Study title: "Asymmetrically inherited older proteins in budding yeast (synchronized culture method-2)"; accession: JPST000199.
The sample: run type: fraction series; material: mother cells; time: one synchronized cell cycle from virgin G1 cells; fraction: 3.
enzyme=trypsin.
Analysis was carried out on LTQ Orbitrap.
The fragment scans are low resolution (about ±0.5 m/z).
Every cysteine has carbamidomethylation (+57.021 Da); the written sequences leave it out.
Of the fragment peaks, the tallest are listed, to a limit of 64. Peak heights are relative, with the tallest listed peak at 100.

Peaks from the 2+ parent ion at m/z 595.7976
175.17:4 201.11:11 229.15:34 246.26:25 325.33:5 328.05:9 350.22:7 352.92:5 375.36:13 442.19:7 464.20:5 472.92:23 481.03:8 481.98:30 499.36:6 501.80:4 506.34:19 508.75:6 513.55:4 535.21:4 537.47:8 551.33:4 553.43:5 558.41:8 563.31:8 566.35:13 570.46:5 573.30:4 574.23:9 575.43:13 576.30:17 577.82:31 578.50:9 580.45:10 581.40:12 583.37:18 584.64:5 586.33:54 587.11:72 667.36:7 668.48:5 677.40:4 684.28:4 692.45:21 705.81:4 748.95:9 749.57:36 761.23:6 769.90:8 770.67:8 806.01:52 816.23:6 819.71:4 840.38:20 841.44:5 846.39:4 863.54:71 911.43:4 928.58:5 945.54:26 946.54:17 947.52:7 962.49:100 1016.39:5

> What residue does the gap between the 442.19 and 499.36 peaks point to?
It works out to 57.17, which fits glycine (G) (residue mass 57.02).

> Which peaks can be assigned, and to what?
175.17 = y(1); 201.11 = a(2); 229.15 = b(2); 246.26 = y(2); 375.36 = y(3); 442.19 = b(4); 472.92 = y(9)-18^2+; 481.98 = y(9)^2+; 499.36 = b(5); 506.34 = y(4); 537.47 = y(10)-18^2+; 570.46 = a(6); 575.43 = y(5)-18; 576.30 = y(5)-17; 580.45 = b(6)-18; 581.40 = b(6)-17; 587.11 = p-18^2+; 667.36 = b(7)-18; 692.45 = y(6); 749.57 = y(7); 846.39 = y(8)-17; 863.54 = y(8); 928.58 = b(9)-17; 945.54 = b(9); 946.54 = b(9) iso1; 962.49 = y(9)

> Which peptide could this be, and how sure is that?
VEVNGVSMEAR
ID confidence: high, 99%
Next best: none close

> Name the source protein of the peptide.
Urea amidolyase (DUR1,2, P32528), residues 959 to 969.